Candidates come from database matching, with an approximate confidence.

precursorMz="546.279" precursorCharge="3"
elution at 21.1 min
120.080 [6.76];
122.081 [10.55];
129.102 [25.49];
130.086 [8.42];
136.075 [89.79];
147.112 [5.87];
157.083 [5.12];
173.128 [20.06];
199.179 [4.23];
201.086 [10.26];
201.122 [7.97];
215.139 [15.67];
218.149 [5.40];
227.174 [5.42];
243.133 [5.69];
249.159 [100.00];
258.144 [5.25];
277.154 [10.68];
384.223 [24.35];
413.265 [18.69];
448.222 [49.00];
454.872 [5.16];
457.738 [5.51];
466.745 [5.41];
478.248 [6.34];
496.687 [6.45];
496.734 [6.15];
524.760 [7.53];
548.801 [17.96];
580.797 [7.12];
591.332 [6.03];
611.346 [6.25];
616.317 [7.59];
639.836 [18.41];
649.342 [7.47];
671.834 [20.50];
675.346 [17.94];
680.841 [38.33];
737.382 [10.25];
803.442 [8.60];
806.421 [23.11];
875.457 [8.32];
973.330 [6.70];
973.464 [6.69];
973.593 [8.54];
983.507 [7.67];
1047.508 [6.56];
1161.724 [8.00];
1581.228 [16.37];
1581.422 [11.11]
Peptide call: YLEAIDEKVQPM(+15.99)GK - very strong, 99%
Formula: C72H117N17O24S
Theoretical neutral mass: 1635.8178 Da
Intensity explained: 68%
Order taken from the database: V9-Q10, P11-G13
Identified fragments:
120.080 [6.76] unknown;
122.081 [10.55] unknown;
129.102 [25.49] y1-H2O;
130.086 [8.42] y1-NH3;
136.075 [89.79] imm(Y);
147.112 [5.87] y1;
157.083 [5.12] unknown;
173.128 [20.06] unknown;
199.179 [4.23] unknown;
201.086 [10.26] int EA;
201.122 [7.97] unknown;
215.139 [15.67] int LE-CO;
218.149 [5.40] unknown;
227.174 [5.42] unknown;
243.133 [5.69] int LE;
249.159 [100.00] a2;
258.144 [5.25] int EK;
277.154 [10.68] b2;
384.223 [24.35] y4-CH4SO;
413.265 [18.69] unknown;
448.222 [49.00] y4;
454.872 [5.16] unknown;
457.738 [5.51] y8-H2O++;
466.745 [5.41] y8++;
478.248 [6.34] unknown;
496.687 [6.45] unknown;
496.734 [6.15] unknown;
524.760 [7.53] unknown;
548.801 [17.96] y10-CH4SO++;
580.797 [7.12] y10++;
591.332 [6.03] unknown;
611.346 [6.25] y6-CH4SO;
616.317 [7.59] y11++;
639.836 [18.41] unknown;
649.342 [7.47] unknown;
671.834 [20.50] y12-H2O++;
675.346 [17.94] y6;
680.841 [38.33] y12++;
737.382 [10.25] y13++;
803.442 [8.60] y7;
806.421 [23.11] unknown;
875.457 [8.32] unknown;
973.330 [6.70] unknown;
973.464 [6.69] unknown;
973.593 [8.54] unknown;
983.507 [7.67] y9-CH4SO;
1047.508 [6.56] y9;
1161.724 [8.00] unknown;
1581.228 [16.37] unknown;
1581.422 [11.11] unknown

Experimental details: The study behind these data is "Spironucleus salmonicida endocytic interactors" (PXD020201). Species: Spironucleus salmonicida. enzyme=trypsin. Measurements were performed with Orbitrap Fusion Lumos as the instrument.